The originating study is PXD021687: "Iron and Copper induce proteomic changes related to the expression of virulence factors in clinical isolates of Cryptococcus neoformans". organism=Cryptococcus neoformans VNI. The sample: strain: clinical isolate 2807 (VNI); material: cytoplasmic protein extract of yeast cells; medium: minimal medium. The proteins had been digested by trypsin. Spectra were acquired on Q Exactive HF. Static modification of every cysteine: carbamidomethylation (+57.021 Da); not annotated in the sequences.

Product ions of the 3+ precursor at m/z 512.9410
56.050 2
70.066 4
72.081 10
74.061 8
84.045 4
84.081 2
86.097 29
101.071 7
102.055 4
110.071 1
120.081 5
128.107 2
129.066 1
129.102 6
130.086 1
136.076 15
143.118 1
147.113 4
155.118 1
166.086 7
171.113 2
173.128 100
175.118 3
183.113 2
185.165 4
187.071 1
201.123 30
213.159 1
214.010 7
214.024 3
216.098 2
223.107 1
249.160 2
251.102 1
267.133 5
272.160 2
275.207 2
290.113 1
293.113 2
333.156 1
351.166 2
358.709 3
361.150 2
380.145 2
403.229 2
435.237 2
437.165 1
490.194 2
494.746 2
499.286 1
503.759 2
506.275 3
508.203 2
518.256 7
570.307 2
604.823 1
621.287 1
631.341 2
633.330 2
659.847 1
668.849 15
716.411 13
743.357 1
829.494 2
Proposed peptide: TVAGSYELPLACKK (prob. 0.99)
Modified residues: only the fixed ones | Chemical formula: C68H113N17O21S | Monoisotopic mass: 1535.8018 Da | Precursor mass error: -0.4 ppm | Explained intensity: 80% | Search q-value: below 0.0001 | Protein match: 6,7-dimethyl-8-ribityllumazine synthase (CNAG_05712, J9VTV6) | Species: Cryptococcus neoformans
Fragment assignments:
56.050 2 unknown
70.066 4 P immonium
72.081 10 V immonium
74.061 8 y1 2+
84.045 4 E-H2O immonium
84.081 2 K-NH3 immonium
86.097 29 L/I immonium
101.071 7 internal AG-CO
102.055 4 E immonium
110.071 1 unknown
120.081 5 unknown
128.107 2 unknown
129.066 1 internal AG
129.102 6 y1-H2O
130.086 1 y1-NH3
136.076 15 Y immonium
143.118 1 internal VA-CO
147.113 4 y1
155.118 1 unknown
166.086 7 unknown
171.113 2 internal VA
173.128 100 a2
175.118 3 unknown
183.113 2 b2-H2O
185.165 4 unknown
187.071 1 unknown
201.123 30 b2
213.159 1 unknown
214.010 7 unknown
214.024 3 unknown
216.098 2 internal AGS
223.107 1 internal SY-CO
249.160 2 unknown
251.102 1 internal SY
267.133 5 unknown
272.160 2 b3
275.207 2 y2
290.113 1 unknown
293.113 2 internal YE
333.156 1 unknown
351.166 2 unknown
358.709 3 y6 2+
361.150 2 unknown
380.145 2 internal SYE
403.229 2 unknown
435.237 2 y3
437.165 1 internal GSYE
490.194 2 unknown
494.746 2 unknown
499.286 1 unknown
503.759 2 unknown
506.275 3 y4
508.203 2 unknown
518.256 7 unknown
570.307 2 internal PLACK
604.823 1 y10 2+
621.287 1 unknown
631.341 2 unknown
633.330 2 y11 2+
659.847 1 y12-H2O 2+
668.849 15 y12 2+
716.411 13 y6
743.357 1 unknown
829.494 2 y7